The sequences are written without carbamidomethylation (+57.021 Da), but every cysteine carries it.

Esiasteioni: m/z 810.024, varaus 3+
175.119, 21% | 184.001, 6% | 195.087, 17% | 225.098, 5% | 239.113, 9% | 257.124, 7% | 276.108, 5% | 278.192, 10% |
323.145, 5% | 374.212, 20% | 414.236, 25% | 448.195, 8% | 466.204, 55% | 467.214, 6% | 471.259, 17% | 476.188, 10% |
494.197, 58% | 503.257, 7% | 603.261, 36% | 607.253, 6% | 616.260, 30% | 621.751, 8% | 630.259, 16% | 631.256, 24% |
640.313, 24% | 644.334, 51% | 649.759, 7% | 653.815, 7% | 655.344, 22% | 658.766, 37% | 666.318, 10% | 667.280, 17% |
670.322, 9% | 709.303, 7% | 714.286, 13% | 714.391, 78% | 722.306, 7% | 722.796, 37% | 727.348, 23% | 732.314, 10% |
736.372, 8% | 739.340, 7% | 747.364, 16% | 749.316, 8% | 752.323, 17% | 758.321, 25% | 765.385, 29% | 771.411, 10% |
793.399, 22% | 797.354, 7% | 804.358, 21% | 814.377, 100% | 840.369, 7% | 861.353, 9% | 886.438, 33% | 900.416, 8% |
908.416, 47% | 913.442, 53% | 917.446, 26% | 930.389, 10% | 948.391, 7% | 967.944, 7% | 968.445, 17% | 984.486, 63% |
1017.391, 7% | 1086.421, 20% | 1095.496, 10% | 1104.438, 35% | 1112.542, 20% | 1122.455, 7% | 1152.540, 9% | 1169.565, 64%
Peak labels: y1+ = 175.119 | y3+ = 374.212 | y4+ = 503.257 | y5+ = 640.313 | y6+ = 727.348 | y7+ = 814.377 | y8+ = 913.442 | y9+ = 984.486 | y10+ = 1112.542 | y11+ = 1169.565 | y12++ = 653.815 | y18++ = 967.944 | b5+ = 494.197 | b6+ = 631.256 | b7+ = 732.314 | b8+ = 861.353 | b9+ = 948.391 | b11+ = 1122.455 | b12++ = 630.259 | b13++ = 658.766 | b14++ = 722.796 | b15++ = 758.321 | y7-NH3+ = 797.354 | y10-NH3+ = 1095.496 | y11-NH3+ = 1152.540 | y16-NH3++ = 840.369 | b5-H2O+ = 476.188 | b7-H2O+ = 714.286 | b10-H2O+ = 1017.391 | b11-H2O+ = 1104.438 | b12-NH3++ = 621.751 | b13-H2O++ = 649.759 | b15-H2O++ = 749.316 | a5+ = 466.204 | a6+ = 603.261 | parent-NH3+++ = 804.358 | int(HG) = 195.087 | int(SH) = 225.098 | int(TH) = 239.113 | int(GQA) = 257.124 | int(HGQ) = 323.145
Match: [Gln->pyro-Glu]-QSGTHHTESSSHGQAVSSHEQAR (firm, 99%)
Calculated mass: 2427.0548 Da | Bond coverage: 16 of 22 | Protein: Filaggrin (FLG, P20930) | Protein positions: 1328-1350 | Residues whose order the peaks leave open: Q1-H5, Q21-A22

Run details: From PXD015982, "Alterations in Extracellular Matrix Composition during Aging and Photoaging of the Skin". Sample source (organism): Homo sapiens. The study examines how intrinsic aging and photoaging change the proteomic composition of the human dermal extracellular matrix. Skin from six donors in two groups (likely young and aged) was sampled at the hip, the inner arm (sun-protected) and the forearm (sun-exposed). Each sample was split into sequential cellular, soluble ECM and insoluble ECM fractions, which were analysed separately. Conditions of this sample: material: skin, inner arm (sun-protected). Protease: trypsin. The measurements were made on LTQ Orbitrap Velos.